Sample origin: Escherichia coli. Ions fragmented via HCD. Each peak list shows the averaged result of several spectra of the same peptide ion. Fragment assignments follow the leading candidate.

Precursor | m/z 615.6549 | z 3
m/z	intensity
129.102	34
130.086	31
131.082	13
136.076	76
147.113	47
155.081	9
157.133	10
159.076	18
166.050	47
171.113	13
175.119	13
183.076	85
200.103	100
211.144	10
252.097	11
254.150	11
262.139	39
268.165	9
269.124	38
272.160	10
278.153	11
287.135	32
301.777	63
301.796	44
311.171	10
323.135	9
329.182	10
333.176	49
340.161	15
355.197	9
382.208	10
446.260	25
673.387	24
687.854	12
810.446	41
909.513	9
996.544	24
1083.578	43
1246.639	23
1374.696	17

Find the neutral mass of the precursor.
1843.943 Da; that is (m/z − 1.00728) times 3.

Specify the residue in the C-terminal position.
Lysine [K].

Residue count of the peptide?
18 amino acid residues.

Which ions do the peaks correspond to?
y1 = 147.113, y2 = 262.139, y3 = 333.176, y4 = 446.260, y6 = 673.387, y7 = 810.446, y8 = 909.513, y9 = 996.544, y10 = 1083.578, y11 = 1246.639, y13 = 1374.696, y13(2+) = 687.854, b2 = 200.103, b3 = 287.135, y1-H2O = 129.102, y1-NH3 = 130.086, b2-NH3 = 183.076, b3-H2O = 269.124, b4-H2O = 340.161, internal SA-CO = 131.082, internal SA = 159.076, internal LG = 171.113, internal SAL-H2O = 254.150, internal SAL = 272.160, internal SALG = 329.182, immonium Y = 136.076

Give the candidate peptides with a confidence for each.
AQSALGAYSSVHNIIADK [99%]

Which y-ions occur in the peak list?
y1, y2, y3, y4, y6, y7, y8, y9, y10, y11 and y13.

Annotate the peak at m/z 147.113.
m/z 147.113 is assigned as y1, that is, the last residue (K), charge 1+.